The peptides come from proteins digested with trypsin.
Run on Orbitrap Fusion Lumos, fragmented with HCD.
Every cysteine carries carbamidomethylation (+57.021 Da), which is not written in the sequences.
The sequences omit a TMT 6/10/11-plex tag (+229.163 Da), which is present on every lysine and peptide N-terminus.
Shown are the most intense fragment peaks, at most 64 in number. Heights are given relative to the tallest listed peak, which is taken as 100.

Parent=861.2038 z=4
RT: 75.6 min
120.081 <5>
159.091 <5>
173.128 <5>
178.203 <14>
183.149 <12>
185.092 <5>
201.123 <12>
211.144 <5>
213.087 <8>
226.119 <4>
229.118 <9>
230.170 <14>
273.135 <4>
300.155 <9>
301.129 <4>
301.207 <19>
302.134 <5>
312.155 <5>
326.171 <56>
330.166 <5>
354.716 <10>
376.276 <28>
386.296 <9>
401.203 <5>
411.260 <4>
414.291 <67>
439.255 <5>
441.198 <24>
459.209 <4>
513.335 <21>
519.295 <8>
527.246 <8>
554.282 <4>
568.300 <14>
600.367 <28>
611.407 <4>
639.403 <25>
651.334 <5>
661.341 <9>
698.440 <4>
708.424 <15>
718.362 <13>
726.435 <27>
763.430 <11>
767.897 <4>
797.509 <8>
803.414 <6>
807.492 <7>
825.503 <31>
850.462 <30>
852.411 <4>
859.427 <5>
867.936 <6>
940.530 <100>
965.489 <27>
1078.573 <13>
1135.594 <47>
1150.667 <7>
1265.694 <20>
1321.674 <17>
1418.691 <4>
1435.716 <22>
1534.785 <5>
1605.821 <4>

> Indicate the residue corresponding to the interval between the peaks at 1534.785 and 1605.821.
Between the peaks lies a gap of 71.036, matching alanine (A), for which the residue mass is 71.037.

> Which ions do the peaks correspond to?
376.276 y(1); 513.335 y(2); 600.367 y(3); 763.430 y(4); 850.462 y(5); 965.489 y(6); 1078.573 y(7); 1135.594 y(8); 568.300 y(8) 2+; 1321.674 y(9); 661.341 y(9) 2+; 1435.716 y(10); 718.362 y(10) 2+; 1534.785 y(11); 767.897 y(11) 2+; 1605.821 y(12); 803.414 y(12) 2+; 867.936 y(13) 2+; 301.207 b(1); 414.291 b(2); 639.403 b(4); 726.435 b(5); 825.503 b(6); 940.530 b(7); 1150.667 b(9); 1265.694 b(10); 1418.691 y(10)-NH3; 859.427 y(13)-NH3 2+; 708.424 b(5)-H2O; 807.492 b(6)-H2O; 386.296 a(2); 611.407 a(4); 698.440 a(5); 797.509 a(6); 173.128 TV-CO internal; 183.149 LP-CO internal; 185.092 DP-CO internal; 201.123 TV internal; 211.144 LP internal; 213.087 DP internal; 226.119 PQ internal; 229.118 LD internal; 273.135 NW-CO internal; 300.155 VEA internal; 301.129 NW internal; 302.134 SVD internal; 312.155 VDP internal; 326.171 DPL internal; 330.166 ETV internal; 401.203 TVEA internal; 439.255 PLDI internal; 441.198 DPLD internal; 459.209 DIET internal; 527.246 PQSVD internal; 159.091 immonium W; 230.170 whole tag

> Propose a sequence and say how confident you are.
ALPQSVDPLDIETVEAVNWGLDSYSHK (secure, 99%)

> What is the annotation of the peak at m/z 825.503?
m/z 825.503 corresponds to b(6), i.e. the first 6 residues (ALPQSV), charge 1+.